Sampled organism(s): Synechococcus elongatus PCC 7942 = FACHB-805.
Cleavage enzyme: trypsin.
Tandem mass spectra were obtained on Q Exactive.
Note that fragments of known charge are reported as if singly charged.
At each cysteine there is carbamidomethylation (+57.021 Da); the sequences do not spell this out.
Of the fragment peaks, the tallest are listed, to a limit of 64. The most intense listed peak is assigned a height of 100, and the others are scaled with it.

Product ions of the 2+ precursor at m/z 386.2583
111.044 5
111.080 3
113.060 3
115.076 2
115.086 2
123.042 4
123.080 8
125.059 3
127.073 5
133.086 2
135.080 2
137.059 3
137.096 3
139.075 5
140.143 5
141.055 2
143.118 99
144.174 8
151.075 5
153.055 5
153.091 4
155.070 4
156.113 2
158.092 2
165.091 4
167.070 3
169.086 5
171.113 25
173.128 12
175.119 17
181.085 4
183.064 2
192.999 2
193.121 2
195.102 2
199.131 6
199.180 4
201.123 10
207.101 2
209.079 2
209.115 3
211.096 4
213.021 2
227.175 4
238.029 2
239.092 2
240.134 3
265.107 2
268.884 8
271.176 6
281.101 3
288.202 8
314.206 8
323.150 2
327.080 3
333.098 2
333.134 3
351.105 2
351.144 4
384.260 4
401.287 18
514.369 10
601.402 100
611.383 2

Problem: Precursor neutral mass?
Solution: 770.502 Da, obtained as 2 × (m/z − 1.00728).

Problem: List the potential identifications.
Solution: AVSLLIR
Conf.: fairly confident, 95%

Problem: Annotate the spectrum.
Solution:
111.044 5 unassigned
111.080 3 unassigned
113.060 3 unassigned
115.076 2 unassigned
115.086 2 unassigned
123.042 4 unassigned
123.080 8 unassigned
125.059 3 unassigned
127.073 5 unassigned
133.086 2 unassigned
135.080 2 unassigned
137.059 3 unassigned
137.096 3 unassigned
139.075 5 unassigned
140.143 5 unassigned
141.055 2 unassigned
143.118 99 a2
144.174 8 unassigned
151.075 5 unassigned
153.055 5 unassigned
153.091 4 unassigned
155.070 4 unassigned
156.113 2 unassigned
158.092 2 y1-NH3
165.091 4 unassigned
167.070 3 unassigned
169.086 5 unassigned
171.113 25 b2
173.128 12 int. SL-CO
175.119 17 y1
181.085 4 unassigned
183.064 2 unassigned
192.999 2 unassigned
193.121 2 unassigned
195.102 2 unassigned
199.131 6 unassigned
199.180 4 int. LL-CO
201.123 10 int. SL
207.101 2 unassigned
209.079 2 unassigned
209.115 3 unassigned
211.096 4 unassigned
213.021 2 unassigned
227.175 4 int. LL
238.029 2 unassigned
239.092 2 unassigned
240.134 3 b3-H2O
265.107 2 unassigned
268.884 8 unassigned
271.176 6 y2-NH3
281.101 3 unassigned
288.202 8 y2
314.206 8 int. SLL
323.150 2 unassigned
327.080 3 unassigned
333.098 2 unassigned
333.134 3 unassigned
351.105 2 unassigned
351.144 4 unassigned
384.260 4 y3-NH3
401.287 18 y3
514.369 10 y4
601.402 100 y5
611.383 2 unassigned

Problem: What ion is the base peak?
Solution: The m/z 601.402 peak is y5, meaning the last 5 residues (SLLIR), charge 1+.

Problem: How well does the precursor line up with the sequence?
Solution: The theoretical value, m/z 386.2580, yields a relative error of +0.8 ppm.